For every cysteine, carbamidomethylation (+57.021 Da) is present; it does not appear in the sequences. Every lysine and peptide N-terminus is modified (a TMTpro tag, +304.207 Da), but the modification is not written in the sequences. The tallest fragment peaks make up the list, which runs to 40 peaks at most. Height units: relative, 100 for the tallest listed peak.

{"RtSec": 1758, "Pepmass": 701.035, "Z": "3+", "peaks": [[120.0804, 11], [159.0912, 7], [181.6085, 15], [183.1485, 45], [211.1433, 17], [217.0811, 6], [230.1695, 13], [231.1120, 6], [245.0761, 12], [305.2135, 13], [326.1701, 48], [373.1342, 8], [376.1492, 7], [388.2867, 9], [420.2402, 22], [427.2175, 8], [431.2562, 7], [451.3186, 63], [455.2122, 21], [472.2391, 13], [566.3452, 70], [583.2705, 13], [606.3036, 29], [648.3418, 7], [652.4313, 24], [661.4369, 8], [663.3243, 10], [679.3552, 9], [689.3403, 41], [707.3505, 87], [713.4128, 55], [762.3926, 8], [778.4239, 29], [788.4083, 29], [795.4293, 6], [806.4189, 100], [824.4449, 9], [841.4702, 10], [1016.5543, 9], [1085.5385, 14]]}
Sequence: N(+0.98)GETVPIDEQFDK, secure
PTMs: deamidation on N1; Calculated monoisotopic mass: 2100.0872 Da; Cleavages seen: 9 of 12; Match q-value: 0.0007; Protein match: Kinesin-1 heavy chain (KIF5B, P33176); Measured neutral mass: 2100.083 Da
Fragment assignments: imm(F) at 120.08, PI-CO internal at 183.15, PI internal at 211.14, DE-CO internal at 217.08, DE internal at 245.08, cleaved tag at 305.21, PID internal at 326.17, DEQ internal at 373.13, b1 at 420.24, ETVP internal at 427.22, y1 at 451.32, PIDE internal at 455.21, y2 at 566.35, PIDEQ internal at 583.27, b3 at 606.30, y8²⁺ at 648.34, a4 at 679.36, b4-H2O at 689.34, b4 at 707.35, y3 at 713.41, a5 at 778.42, b5-H2O at 788.41, b5 at 806.42, y4-NH3 at 824.44, y4 at 841.47, b7 at 1016.55, y6 at 1085.54

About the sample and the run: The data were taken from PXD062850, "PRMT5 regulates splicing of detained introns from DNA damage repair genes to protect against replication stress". Species sampled: Homo sapiens. The protease here was trypsin. Fragmentation was carried out by HCD, with Orbitrap Eclipse as the instrument.